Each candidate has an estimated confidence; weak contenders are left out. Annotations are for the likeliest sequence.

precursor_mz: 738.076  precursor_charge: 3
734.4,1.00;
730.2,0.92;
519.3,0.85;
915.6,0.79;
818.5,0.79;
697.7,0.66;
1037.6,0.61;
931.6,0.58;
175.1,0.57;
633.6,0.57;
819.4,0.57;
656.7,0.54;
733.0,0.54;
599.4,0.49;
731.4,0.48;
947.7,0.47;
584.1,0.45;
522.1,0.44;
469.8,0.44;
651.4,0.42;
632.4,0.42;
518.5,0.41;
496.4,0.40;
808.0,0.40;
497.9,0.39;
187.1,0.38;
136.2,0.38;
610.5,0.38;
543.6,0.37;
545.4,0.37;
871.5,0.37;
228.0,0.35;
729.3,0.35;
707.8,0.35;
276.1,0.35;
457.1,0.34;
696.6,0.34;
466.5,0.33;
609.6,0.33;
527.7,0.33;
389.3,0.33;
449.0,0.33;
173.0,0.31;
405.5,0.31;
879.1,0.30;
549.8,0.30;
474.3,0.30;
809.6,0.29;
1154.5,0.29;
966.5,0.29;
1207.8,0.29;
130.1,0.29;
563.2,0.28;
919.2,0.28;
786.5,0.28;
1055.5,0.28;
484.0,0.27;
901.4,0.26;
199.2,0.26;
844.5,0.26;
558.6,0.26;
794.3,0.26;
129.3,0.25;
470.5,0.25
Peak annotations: 175.1 y1+, 276.1 y2+, 389.3 y3+, 405.5 b8++, 449.0 b9++, 527.7 b11++, 632.4 y5+, 731.4 y6+, 794.3 y15++, 809.6 b8+, 818.5 y7+, 931.6 y8+
Sequence: AHFIVGALSSAVQLSVNEITR
How sure: very high
Alternative assignments: -
Chemical formula: C98H162N28O30
Calculated monoisotopic mass: 2211.2012 Da
Intensity explained: 19%
Cleavages seen: 11 of 20
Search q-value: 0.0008
Protein: ABC transporter substrate-binding protein (KEC54_07240, A0A2N9AVN4)
Location: 109-129
Stretches of unproven order: A1-G6, A7-L8, S10-A11, V12-Q13, N17-E18

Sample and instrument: Sample species: Methylorubrum extorquens PA1. Experimental condition: strain: PA1; material: bacterial cells. Digestion protease: trypsin. Instrument: Orbitrap Fusion (fragmentation by HCD). The fragment scans are low resolution (about ±0.5 m/z).